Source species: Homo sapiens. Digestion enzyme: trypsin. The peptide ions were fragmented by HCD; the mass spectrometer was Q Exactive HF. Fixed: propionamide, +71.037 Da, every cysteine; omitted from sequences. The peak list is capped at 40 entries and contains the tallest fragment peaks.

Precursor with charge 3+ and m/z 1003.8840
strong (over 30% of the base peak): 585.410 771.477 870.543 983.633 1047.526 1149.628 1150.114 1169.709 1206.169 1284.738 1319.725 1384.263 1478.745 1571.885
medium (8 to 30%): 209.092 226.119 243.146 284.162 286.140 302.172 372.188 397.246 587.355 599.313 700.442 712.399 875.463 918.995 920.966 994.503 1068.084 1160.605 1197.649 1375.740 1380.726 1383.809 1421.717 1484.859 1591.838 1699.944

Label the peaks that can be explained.
b2-NH3 = 226.119, b2 = 243.146, internal VAD = 286.140, b3 = 372.188, y5 = 585.410, b5 = 599.313, y6 = 700.442, b6 = 712.399, y7 = 771.477, y8 = 870.543, b7 = 875.463, y16²⁺ = 918.995, b16²⁺ = 920.966, y9 = 983.633, y19²⁺ = 1068.084, y20²⁺ = 1149.628, y10 = 1169.709, y21-NH3²⁺ = 1197.649, y21²⁺ = 1206.169, y11 = 1284.738, y23²⁺ = 1319.725, y24-NH3²⁺ = 1375.740, y12 = 1383.809, y24²⁺ = 1384.263, b12-NH3 = 1421.717, y13 = 1484.859, y14 = 1571.885, y15 = 1699.944

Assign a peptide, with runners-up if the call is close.
1. NKENIIYLANHQSTVDWIVADILAIR (confidence 99%)

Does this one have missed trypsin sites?
The missed-cleavage count is 1, with no cut after K2.

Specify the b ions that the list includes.
b2, b3, b5, b6, b7 and b16.

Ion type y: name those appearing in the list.
y5, y6, y7, y8, y9, y10, y11, y12, y13, y14, y15, y16, y19, y20, y21, y23 and y24.